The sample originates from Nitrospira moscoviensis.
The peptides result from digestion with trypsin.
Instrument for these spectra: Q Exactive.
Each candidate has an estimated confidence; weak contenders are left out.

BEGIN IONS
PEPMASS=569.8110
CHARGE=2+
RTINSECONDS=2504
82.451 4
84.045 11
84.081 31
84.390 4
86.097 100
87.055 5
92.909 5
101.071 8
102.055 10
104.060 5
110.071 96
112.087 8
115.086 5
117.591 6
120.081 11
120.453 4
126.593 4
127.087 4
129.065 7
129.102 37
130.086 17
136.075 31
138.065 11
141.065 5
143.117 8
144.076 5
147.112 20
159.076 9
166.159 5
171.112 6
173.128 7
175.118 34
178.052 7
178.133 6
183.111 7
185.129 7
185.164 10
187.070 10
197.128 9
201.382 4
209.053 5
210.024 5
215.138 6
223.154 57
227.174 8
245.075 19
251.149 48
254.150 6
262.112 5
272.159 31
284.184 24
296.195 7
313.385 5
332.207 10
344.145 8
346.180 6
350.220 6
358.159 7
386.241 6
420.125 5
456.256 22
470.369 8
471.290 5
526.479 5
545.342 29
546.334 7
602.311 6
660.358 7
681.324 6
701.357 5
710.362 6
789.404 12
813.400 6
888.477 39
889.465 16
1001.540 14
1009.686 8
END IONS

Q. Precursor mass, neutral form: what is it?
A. 1137.607 Da. Working: subtract the proton mass 1.00728 from the m/z, then multiply by 2.

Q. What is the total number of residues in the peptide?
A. Number of residues: 10.

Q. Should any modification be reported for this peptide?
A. No reportable modification.

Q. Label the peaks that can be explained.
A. 175.118 = y1 +R; 545.342 = y5; 660.358 = y6 +D; 789.404 = y7 +E; 888.477 = y8 +V; 251.149 = b2 +HL; 350.220 = b3 +V; 332.207 = b3-H2O; 223.154 = a2; 143.117 = int LG-CO; 171.112 = int LG; 245.075 = int ED; 344.145 = int VED; 358.159 = int EDL; 84.045 = immonium E-H2O; 86.097 = immonium L/I; 102.055 = immonium E; 110.071 = immonium H; 112.087 = immonium R-NH3

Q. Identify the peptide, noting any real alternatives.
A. HLVEDLGLSR (confidence 99%)

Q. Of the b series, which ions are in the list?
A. b2 and b3.

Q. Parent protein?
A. Saccharopine dehydrogenase (NITMOv2_4412, A0A0K2GJI1), residues 40 to 49.

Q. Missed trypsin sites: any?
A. The peptide contains none.

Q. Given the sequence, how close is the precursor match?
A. Calculated m/z 569.8144 implies an error of -5.9 ppm.